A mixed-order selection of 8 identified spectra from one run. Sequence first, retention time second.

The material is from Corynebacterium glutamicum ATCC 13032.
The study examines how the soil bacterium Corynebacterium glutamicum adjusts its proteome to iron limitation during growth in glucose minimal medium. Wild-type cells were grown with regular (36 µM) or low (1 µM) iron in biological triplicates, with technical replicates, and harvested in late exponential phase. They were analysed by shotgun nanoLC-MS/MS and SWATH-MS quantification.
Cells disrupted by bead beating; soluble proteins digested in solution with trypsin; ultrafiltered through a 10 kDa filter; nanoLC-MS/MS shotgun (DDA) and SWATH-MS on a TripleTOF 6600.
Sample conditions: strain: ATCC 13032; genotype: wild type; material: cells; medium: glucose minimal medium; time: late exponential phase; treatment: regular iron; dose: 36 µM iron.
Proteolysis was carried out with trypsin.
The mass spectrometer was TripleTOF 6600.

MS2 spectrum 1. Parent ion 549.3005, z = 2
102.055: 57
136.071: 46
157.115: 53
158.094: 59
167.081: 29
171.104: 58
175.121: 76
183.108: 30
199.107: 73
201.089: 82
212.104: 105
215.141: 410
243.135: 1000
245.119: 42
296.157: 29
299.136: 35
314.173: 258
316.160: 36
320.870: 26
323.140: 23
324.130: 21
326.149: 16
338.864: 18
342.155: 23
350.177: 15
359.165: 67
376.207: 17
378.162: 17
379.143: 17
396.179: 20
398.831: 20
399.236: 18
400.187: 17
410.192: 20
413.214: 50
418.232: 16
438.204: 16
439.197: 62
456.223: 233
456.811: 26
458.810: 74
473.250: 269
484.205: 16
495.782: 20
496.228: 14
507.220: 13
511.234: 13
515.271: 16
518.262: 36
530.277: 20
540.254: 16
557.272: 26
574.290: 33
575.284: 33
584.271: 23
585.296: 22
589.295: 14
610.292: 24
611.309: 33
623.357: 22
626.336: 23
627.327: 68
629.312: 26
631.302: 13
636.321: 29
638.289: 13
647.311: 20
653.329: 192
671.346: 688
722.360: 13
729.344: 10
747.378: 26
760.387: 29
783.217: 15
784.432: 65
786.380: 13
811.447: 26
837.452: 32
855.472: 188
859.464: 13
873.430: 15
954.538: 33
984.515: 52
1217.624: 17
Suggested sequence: IEALPTPNSR
Probability correct: 99%
Fragment ions: imm. E 102.055 | y1-NH3 158.094 | y1 175.121 | internal PT 199.107 | internal EA 201.089 | internal PN 212.104 | a2 215.141 | b2 243.135 | b3-H2O 296.157 | internal PNS 299.136 | b3 314.173 | y3-NH3 359.165 | internal TPNS 400.187 | y4-NH3 456.223 | y4 473.250 | y5-NH3 557.272 | y5 574.290 | y6-H2O 653.329 | y6 671.346 | y7 784.432 | y8-H2O 837.452 | y8 855.472 | y9 984.515
Elution time: 33.3 minutes

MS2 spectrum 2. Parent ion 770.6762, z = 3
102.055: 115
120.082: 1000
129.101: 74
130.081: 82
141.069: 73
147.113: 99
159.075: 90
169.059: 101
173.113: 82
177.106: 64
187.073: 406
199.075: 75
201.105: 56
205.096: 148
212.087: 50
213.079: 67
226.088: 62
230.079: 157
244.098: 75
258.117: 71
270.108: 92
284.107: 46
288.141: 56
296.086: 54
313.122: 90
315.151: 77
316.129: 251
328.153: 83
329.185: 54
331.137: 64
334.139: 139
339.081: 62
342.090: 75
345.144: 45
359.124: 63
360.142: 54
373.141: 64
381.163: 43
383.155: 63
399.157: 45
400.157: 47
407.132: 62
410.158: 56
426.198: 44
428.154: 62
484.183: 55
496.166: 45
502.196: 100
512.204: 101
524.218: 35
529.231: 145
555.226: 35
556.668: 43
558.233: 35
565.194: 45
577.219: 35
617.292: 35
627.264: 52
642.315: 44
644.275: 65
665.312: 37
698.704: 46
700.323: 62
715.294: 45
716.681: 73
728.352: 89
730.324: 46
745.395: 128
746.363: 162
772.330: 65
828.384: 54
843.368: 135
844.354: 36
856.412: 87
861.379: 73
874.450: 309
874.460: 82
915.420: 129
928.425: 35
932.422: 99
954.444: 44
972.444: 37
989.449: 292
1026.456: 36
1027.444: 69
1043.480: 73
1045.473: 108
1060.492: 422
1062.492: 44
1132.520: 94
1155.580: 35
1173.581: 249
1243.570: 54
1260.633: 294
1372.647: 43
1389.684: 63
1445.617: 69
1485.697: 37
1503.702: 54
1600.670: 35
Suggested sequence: EGFGEATDNESLADEGRADQAK
Probability correct: 99%
Fragment ions: a1 102.055 | imm. F 120.082 | y1-H2O 129.101 | y1 147.113 | a2 159.075 | b2-H2O 169.059 | b2 187.073 | internal GF 205.096 | internal DN 230.079 | b3-H2O 316.129 | y3-NH3 329.185 | b3 334.139 | b5-H2O 502.196 | y7 745.395 | y8-H2O 856.412 | y8 874.450 | y9-NH3 972.444 | y9 989.449 | y10-NH3 1043.480 | y10 1060.492 | y20^2 1062.492 | y11-H2O 1155.580 | y11 1173.581 | y12-NH3 1243.570 | y12 1260.633 | y13-NH3 1372.647 | y13 1389.684 | y14-H2O 1485.697 | y14 1503.702
Elution time: 34.5 minutes

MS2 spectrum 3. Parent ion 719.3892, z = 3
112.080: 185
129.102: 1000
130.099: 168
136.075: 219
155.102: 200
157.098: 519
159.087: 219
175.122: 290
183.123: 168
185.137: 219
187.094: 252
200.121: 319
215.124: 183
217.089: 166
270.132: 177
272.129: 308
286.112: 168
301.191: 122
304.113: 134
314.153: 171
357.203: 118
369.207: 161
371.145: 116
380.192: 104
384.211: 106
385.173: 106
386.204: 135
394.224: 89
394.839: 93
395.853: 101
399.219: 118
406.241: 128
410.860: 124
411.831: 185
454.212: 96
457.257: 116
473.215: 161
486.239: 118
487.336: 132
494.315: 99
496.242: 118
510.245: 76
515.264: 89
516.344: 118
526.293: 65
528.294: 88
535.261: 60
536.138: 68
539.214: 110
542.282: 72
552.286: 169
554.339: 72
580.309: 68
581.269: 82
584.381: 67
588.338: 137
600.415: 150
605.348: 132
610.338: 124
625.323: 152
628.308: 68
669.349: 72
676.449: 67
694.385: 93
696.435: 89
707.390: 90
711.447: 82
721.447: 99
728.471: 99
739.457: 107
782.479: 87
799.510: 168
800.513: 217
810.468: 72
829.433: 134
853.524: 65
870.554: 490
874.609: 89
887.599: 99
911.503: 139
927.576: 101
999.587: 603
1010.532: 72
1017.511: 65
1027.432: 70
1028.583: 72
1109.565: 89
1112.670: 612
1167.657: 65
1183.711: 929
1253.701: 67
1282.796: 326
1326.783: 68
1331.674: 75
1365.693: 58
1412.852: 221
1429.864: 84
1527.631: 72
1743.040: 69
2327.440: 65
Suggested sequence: GVDATDSVEVALEAAQLLAKR
Probability correct: 99%
Fragment ions: a2 129.102 | b2 157.098 | y1 175.122 | b3 272.129 | internal TDS 304.113 | y4 487.336 | y5 600.415 | y6-NH3 711.447 | y6 728.471 | y7-NH3 782.479 | y7 799.510 | y8-NH3 853.524 | y8 870.554 | y9 999.587 | y10 1112.670 | y11 1183.711 | y12 1282.796
Elution time: 87.7 minutes

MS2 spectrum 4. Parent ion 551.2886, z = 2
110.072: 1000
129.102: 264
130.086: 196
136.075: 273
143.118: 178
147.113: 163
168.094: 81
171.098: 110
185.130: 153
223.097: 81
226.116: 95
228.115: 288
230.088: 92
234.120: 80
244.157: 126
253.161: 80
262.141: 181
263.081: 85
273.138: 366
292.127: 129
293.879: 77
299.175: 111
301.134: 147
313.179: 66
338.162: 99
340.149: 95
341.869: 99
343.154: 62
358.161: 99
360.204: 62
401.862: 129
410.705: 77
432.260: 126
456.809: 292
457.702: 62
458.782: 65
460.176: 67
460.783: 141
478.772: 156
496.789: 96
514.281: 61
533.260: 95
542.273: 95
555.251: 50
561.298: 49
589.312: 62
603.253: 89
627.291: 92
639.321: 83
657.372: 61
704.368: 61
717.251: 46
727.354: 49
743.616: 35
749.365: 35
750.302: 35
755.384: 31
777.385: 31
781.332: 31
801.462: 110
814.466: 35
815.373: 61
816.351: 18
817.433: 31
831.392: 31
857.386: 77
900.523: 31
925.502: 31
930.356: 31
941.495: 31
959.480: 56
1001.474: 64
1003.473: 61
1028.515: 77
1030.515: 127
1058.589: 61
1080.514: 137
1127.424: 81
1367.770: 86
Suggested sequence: HYGALQGLDK
Probability correct: 99%
Fragment ions: imm. H 110.072 | y1-H2O 129.102 | y1-NH3 130.086 | imm. Y 136.075 | y1 147.113 | y2 262.141 | a2 273.138 | internal LQG 299.175 | b2 301.134 | a5 514.281 | b5 542.273 | b7 727.354 | y8 801.462
Elution time: 26.4 minutes

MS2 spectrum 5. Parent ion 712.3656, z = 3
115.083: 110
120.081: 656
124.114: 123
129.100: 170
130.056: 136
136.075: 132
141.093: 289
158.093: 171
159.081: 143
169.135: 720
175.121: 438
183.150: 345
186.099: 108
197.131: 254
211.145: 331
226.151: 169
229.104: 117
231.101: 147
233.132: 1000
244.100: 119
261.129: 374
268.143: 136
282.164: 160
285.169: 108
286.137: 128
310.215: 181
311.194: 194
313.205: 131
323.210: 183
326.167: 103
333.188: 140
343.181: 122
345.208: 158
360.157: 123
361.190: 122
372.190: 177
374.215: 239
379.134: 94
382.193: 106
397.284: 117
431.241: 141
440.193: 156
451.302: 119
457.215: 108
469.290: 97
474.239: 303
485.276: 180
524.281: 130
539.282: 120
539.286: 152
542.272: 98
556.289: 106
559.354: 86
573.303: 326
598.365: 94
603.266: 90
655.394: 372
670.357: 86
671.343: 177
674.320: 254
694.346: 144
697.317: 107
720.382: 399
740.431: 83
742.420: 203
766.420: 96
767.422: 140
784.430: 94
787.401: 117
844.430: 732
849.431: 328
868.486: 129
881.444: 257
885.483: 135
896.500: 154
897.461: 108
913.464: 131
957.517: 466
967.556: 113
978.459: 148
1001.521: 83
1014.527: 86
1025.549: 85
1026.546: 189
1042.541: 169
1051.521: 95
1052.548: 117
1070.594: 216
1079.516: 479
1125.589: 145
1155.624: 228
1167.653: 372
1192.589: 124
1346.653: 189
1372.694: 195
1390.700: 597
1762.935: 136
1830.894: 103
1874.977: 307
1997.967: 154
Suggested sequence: M(+15.99)LISQRPTITEEFVNNAR
Probability correct: 99%
Fragment ions: imm. F 120.081 | y1-NH3 158.093 | y1 175.121 | b2-CH4SO 197.131 | a2 233.132 | b2 261.129 | b3-CH4SO 310.215 | internal FVN 361.190 | b3 374.215 | y4-NH3 457.215 | y4 474.239 | y5-NH3 556.289 | y5 573.303 | y6 720.382 | y7 849.431 | y15^2 881.444 | y8 978.459 | y9 1079.516 | y10 1192.589 | y12-H2O 1372.694 | y12 1390.700 | y16 1874.977
Elution time: 61.4 minutes

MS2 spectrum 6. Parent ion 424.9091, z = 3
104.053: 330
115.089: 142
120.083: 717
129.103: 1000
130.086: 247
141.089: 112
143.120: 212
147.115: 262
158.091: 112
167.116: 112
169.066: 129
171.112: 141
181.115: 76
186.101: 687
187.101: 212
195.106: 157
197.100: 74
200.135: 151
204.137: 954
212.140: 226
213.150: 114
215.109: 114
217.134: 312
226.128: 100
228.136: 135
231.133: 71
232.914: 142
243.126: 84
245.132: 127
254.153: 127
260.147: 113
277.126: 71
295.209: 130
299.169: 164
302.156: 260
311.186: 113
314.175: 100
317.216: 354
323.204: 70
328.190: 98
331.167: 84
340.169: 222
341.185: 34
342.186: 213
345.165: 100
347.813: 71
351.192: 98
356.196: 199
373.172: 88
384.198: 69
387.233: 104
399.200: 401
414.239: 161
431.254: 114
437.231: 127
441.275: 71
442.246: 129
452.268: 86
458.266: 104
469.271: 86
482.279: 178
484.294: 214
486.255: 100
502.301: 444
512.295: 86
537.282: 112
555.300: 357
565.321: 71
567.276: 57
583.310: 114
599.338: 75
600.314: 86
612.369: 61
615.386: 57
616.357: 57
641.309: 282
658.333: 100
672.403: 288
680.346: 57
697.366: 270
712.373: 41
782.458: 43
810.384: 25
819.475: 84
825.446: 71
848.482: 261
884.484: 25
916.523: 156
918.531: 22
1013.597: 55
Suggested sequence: MKPPFGIANIGK
Probability correct: 99%
Fragment ions: imm. M 104.053 | imm. F 120.083 | y1-H2O 129.103 | y1-NH3 130.086 | y1 147.115 | y2 204.137 | b2 260.147 | y3 317.216 | y7-NH3^2 328.190 | b3-NH3 340.169 | internal GIAN 356.196 | y4-NH3 414.239 | y4 431.254 | y5 502.301 | b11-NH3^2 555.300 | b5-H2O 583.310 | internal PFGIAN 600.314 | y6 615.386 | b6-NH3 641.309 | b6 658.333 | y7 672.403 | y8 819.475 | b8-NH3 825.446 | y9 916.523 | y10 1013.597
Elution time: 59.3 minutes

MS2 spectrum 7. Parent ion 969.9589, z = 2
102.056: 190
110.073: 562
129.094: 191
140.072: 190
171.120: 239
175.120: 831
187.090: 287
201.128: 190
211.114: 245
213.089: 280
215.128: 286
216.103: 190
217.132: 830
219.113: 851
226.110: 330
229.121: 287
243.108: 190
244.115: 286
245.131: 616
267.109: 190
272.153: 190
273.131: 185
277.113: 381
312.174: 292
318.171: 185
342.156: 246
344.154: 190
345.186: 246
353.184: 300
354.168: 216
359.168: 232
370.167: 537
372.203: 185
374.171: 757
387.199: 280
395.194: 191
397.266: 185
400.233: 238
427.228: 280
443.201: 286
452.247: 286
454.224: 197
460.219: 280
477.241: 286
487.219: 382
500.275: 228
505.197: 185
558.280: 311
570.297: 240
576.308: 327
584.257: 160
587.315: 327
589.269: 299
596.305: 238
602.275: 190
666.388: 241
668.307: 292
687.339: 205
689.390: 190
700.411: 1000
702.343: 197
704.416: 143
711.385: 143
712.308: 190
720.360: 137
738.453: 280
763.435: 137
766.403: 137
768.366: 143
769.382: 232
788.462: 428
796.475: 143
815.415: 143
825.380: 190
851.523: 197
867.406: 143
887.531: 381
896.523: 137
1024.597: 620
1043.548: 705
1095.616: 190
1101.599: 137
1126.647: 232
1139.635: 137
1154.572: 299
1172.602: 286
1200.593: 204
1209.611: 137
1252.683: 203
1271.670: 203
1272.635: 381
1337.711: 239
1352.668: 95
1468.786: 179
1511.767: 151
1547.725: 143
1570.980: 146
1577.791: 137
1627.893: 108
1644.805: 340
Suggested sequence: YMPFEVEVEDISLPDR
Probability correct: 99%
Fragment ions: imm. E 102.056 | y1 175.120 | y3-NH3 370.167 | y3 387.199 | y4 500.275 | y5-NH3 570.297 | y5 587.315 | y6 700.411 | y7 815.415 | y9 1043.548 | y10-H2O 1154.572 | y10 1172.602 | y11 1271.670 | y14 1644.805
Further peaks fit a co-eluting peptide: TPFNQVVKDAGVSVSEIDHVVLVGGSTR, 3+, precursor 970.85. Ions: b4 460.219 | y5 477.241 | y8 788.462 | y9 887.531 | y10 1024.597 | y14 1468.786
Elution time: 82.0 minutes

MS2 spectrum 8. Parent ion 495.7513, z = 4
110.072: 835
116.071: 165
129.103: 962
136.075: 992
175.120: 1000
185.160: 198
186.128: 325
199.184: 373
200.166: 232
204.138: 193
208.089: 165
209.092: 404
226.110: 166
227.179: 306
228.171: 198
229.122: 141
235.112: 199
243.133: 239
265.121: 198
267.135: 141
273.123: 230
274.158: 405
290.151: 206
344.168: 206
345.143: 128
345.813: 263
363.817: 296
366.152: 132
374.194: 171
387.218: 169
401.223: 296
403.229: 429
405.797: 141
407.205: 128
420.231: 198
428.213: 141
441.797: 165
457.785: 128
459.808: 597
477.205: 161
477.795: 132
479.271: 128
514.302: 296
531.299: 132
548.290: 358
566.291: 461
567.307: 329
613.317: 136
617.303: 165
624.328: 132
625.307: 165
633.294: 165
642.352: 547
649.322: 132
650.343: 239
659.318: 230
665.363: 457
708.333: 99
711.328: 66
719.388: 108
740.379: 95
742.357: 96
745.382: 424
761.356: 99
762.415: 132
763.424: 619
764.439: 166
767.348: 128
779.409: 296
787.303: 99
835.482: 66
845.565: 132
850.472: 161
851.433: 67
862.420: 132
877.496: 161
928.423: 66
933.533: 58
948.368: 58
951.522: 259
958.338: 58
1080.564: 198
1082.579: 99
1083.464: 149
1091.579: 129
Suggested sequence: NKYEIDHETGKVYLDR
Probability correct: 99%
Fragment ions: imm. H 110.072 | imm. Y 136.075 | y1 175.120 | y2-NH3 273.123 | y2 290.151 | y3 403.229 | y4-H2O 548.290 | y4 566.291 | b11-H2O^2 649.322 | y5 665.363 | y7 850.472 | y8 951.522 | y9 1080.564
Elution time: 29.7 minutes